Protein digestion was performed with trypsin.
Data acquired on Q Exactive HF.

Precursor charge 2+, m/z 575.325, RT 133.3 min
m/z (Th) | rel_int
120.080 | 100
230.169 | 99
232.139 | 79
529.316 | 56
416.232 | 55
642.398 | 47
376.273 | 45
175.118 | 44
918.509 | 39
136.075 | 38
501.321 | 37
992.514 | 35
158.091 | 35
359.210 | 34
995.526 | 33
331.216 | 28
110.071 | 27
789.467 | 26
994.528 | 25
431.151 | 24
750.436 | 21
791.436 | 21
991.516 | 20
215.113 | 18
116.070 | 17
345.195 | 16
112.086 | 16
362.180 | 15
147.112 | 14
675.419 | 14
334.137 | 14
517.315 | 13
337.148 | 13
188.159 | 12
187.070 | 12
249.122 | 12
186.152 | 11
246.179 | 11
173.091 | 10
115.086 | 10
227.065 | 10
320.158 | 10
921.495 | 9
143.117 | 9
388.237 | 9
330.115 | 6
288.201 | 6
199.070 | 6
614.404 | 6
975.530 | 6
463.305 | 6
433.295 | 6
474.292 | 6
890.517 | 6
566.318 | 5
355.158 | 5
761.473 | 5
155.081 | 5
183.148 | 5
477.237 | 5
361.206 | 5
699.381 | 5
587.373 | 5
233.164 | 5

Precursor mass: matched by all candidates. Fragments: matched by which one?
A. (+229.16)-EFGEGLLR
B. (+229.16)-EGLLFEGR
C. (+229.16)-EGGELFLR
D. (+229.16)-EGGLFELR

The answer is (+229.16)-EGLLFEGR, option B. Count the b and y ions that match: 5 for A, 10 for B, 6 for C and 6 for D.

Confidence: 0.99
Fragment annotation:
120.080,immonium F
230.169,intact tag
232.139,y2
529.316,b3
416.232,b2
642.398,b4
175.118,y1
918.509,b6
501.321,a3
158.091,y1-NH3
359.210,b1
331.216,a1
789.467,b5
791.436,y7
215.113,y2-NH3
112.086,immonium R-NH3
334.137,int. FEG
187.070,int. EG
388.237,a2
614.404,a4
975.530,b7
890.517,a6
566.318,precursor-H2O²⁺
761.473,a5